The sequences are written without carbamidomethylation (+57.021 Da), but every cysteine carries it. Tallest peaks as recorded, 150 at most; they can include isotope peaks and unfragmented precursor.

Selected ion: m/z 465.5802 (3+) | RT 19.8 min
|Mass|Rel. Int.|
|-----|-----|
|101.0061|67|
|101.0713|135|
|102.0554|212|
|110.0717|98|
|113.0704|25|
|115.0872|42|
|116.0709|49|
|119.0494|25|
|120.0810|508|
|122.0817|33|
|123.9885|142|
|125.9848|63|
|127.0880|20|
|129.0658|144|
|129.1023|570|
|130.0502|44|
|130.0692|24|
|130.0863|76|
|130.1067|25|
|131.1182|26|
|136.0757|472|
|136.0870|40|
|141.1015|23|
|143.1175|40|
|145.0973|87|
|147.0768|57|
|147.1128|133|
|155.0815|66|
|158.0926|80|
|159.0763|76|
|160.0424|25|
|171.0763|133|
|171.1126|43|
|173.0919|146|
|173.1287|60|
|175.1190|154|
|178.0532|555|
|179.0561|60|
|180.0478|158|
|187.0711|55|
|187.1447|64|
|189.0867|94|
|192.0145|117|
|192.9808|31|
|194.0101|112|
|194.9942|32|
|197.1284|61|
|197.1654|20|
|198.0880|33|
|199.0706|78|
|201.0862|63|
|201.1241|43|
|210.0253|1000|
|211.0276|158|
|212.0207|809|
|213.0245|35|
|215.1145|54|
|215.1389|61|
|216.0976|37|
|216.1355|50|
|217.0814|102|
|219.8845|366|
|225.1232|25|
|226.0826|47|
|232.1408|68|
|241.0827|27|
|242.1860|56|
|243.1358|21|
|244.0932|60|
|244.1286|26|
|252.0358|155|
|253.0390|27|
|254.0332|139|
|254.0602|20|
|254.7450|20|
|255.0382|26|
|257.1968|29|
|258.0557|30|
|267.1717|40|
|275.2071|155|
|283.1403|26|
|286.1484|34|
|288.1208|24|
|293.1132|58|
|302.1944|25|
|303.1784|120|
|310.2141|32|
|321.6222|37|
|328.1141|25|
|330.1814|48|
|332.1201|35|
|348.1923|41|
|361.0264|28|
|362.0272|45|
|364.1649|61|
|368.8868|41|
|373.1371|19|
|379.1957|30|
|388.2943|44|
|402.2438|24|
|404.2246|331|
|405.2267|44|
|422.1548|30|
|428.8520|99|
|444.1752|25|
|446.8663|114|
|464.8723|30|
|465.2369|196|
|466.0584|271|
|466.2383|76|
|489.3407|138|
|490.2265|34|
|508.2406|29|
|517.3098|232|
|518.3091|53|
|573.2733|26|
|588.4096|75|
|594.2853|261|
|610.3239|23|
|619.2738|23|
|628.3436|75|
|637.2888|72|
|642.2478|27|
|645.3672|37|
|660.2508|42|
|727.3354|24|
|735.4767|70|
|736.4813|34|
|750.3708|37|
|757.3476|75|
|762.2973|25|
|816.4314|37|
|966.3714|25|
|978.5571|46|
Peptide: SKYEELQITAGR, 99%
PTMs: none; Chemical formula: C60H99N17O21; Precursor mass error: -1.0 ppm; Share of listed intensity explained: 19%; Backbone bonds with an ion: 10 of 11; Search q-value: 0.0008; Protein: Keratin, type II cytoskeletal 1 (KRT1, P04264); Residues: 375-386; Termini: one end was not made by the enzyme
Peak annotations:
| m/z | ion |
|---|---|
| 175.1190 | y1 +R |
| 232.1408 | y2 +G |
| 303.1784 | y3 +A |
| 404.2246 | y4 +T |
| 517.3098 | y5 +I |
| 645.3672 | y6 +Q |
| 216.1355 | b2 +SK |
| 379.1957 | b3 +Y |
| 508.2406 | b4 +E |
| 637.2888 | b5 +E |
| 750.3708 | b6 +L |
| 158.0926 | y1-NH3 |
| 215.1145 | y2-NH3 |
| 286.1484 | y3-NH3 |
| 628.3436 | y6-NH3 |
| 490.2265 | b4-H2O |
| 619.2738 | b5-H2O |
| 101.0713 | immonium Q |
| 102.0554 | immonium E |
| 136.0757 | immonium Y |
| 405.2267 | y4 isotope |
| 518.3091 | y5 isotope |

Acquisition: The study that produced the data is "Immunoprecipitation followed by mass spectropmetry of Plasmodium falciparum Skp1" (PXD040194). The sample was prepared from Plasmodium falciparum 3D7. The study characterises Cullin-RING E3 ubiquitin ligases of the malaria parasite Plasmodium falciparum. Proteins were proteolysed with trypsin. Recorded with HCD fragmentation (instrument: Q Exactive HF).